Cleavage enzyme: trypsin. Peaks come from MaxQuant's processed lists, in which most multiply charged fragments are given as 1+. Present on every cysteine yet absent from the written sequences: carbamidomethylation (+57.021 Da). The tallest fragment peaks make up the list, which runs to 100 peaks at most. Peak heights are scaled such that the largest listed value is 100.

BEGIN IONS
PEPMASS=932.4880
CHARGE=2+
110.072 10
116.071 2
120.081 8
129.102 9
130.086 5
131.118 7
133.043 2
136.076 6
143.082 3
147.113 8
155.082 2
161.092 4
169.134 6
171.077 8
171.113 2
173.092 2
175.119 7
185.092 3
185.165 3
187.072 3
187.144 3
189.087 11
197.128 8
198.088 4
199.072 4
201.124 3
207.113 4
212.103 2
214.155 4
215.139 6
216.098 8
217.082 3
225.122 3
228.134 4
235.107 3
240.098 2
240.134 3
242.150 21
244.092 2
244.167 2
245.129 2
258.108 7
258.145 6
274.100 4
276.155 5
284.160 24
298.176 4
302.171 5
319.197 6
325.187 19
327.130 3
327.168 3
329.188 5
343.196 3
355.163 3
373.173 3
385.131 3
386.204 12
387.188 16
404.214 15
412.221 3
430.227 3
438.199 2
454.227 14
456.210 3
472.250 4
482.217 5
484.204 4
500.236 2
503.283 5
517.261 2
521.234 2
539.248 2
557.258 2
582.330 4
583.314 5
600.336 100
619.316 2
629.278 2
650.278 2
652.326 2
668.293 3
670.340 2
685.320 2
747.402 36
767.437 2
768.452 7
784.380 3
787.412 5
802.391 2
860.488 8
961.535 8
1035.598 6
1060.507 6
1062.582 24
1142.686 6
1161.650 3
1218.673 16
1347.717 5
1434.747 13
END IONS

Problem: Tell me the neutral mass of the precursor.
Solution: Multiplying (m/z − 1.00728) by 2 gives a neutral mass of 1862.961 Da.

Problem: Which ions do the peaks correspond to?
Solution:
  147.113 y1 +K
  276.155 y2 +E
  404.214 y3 +Q
  503.283 y4 +V
  600.336 y5 +P
  747.402 y6 +F
  860.488 y7 +L
  961.535 y8 +T
  1062.582 y9 +T
  1161.650 y10 +V
  1218.673 y11 +G
  1347.717 y12 +E
  1434.747 y13 +S
  189.087 b2 +ST
  302.171 b3 +L
  430.227 b4 +Q
  517.261 b5 +S
  802.391 b8 +EGV
  129.102 y1-H2O
  130.086 y1-NH3
  258.145 y2-H2O
  386.204 y3-H2O
  387.188 y3-NH3
  582.330 y5-H2O
  583.314 y5-NH3
  171.077 b2-H2O
  284.160 b3-H2O
  412.221 b4-H2O
  500.236 b5-NH3
  629.278 b6-NH3
  685.320 b7-H2O
  784.380 b8-H2O
  161.092 a2
  169.134 int(PV-CO)
  187.072 int(EG)
  187.144 int(TL-CO)
  197.128 int(PV)
  198.088 int(QS-H2O)
  199.072 int(SE-H2O)
  201.124 int(VT)
  214.155 int(LQ-CO)
  215.139 int(TL)
  216.098 int(QS)
  217.082 int(SE)
  228.134 int(VQ)
  240.098 int(QE-H2O)
  242.150 int(LQ)
  245.129 int(FP)
  258.108 int(QE)
  325.187 int(PVQ)
  343.196 int(TLQ)
  373.173 int(SEGV)
  454.227 int(PVQE)
  120.081 imm F

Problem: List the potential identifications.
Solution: STLQSEGVTTLFPVQEK
Posterior probability: 99%

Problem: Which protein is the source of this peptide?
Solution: ATP-dependent RNA helicase (LOC118276904, A0A9R0ERK2, Spodoptera frugiperda), residues 154 to 170 (shared; other genes: 1).

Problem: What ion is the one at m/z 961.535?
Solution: The peak at m/z 961.535 is y8: the last 8 residues (TLFPVQEK), charge 1+.

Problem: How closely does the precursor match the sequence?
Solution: The theoretical value, m/z 932.4886, yields a relative error of -0.6 ppm.

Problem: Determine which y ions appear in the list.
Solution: y1, y2, y3, y4, y5, y6, y7, y8, y9, y10, y11, y12 and y13.